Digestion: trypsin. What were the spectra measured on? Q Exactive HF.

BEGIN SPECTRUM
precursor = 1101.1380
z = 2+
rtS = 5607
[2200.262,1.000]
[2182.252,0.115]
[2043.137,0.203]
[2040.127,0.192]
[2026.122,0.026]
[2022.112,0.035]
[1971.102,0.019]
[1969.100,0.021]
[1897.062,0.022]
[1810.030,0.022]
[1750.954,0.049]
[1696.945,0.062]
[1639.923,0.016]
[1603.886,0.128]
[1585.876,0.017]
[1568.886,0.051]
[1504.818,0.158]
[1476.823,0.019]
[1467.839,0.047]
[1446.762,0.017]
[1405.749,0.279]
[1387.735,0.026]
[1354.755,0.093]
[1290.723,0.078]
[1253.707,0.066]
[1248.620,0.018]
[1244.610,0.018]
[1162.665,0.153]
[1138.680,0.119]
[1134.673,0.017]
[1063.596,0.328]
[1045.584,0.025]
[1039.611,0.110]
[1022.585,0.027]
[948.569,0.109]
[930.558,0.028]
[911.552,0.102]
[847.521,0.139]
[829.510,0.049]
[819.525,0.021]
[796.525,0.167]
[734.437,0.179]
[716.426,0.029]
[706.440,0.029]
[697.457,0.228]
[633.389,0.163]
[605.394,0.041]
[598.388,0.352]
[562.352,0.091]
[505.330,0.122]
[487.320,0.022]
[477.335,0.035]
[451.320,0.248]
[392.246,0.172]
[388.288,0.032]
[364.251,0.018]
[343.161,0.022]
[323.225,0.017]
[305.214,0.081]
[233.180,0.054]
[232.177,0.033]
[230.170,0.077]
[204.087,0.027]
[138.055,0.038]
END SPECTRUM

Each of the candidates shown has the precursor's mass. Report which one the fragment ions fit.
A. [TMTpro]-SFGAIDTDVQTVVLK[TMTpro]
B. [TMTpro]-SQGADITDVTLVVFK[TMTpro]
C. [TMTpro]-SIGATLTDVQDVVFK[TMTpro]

Choice C ([TMTpro]-SIGATLTDVQDVVFK[TMTpro]). Matched b and y fragment ions: 4 for A, 10 for B and 28 for C.

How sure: almost certain, 99%
Interpreted peaks: y1 +K[TMTpro] (451.320), y2 +F (598.388), y3 +V (697.457), y4 +V (796.525), y5 +D (911.552), y6 +Q (1039.611), y7 +V (1138.680), y8 +D (1253.707), y9 +T (1354.755), y10 +L (1467.839), y11 +T (1568.886), y12 +A (1639.923), y13 +G (1696.945), y14 +I (1810.030), b1 +[TMTpro]-S (392.246), b2 +I (505.330), b3 +G (562.352), b4 +A (633.389), b5 +T (734.437), b6 +L (847.521), b7 +T (948.569), b8 +D (1063.596), b9 +V (1162.665), b10 +Q (1290.723), b11 +D (1405.749), b12 +V (1504.818), b13 +V (1603.886), b14 +F (1750.954), y6-NH3 (1022.585), b2-H2O (487.320), b5-H2O (716.426), b6-H2O (829.510), b7-H2O (930.558), b8-H2O (1045.584), b11-H2O (1387.735), b13-H2O (1585.876), a1 (364.251), a2 (477.335), a4 (605.394), a5 (706.440), a6 (819.525), a9 (1134.673), a12 (1476.823), int DVQ (343.161), intact tag (305.214)